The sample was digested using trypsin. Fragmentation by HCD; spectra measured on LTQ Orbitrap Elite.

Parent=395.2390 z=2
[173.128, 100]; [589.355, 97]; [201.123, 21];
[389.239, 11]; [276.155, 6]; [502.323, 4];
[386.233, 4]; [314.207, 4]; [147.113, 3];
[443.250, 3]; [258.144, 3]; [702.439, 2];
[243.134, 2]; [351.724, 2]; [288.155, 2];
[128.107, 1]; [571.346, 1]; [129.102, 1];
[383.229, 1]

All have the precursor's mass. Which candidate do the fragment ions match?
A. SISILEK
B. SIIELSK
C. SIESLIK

Chosen: A (SISILEK). Matched b and y ions by option: 9 for A, 7 for B and 5 for C.

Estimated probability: 99%
Annotation: y1-H2O 129.102, y1 147.113, a2 173.128, b2 201.123, int. LE 243.134, y2-H2O 258.144, y2 276.155, b3 288.155, int. ISI 314.207, y6^2+ 351.724, b4-H2O 383.229, p-H2O^2+ 386.233, y3 389.239, int. SILE 443.250, y4 502.323, y5-H2O 571.346, y5 589.355, y6 702.439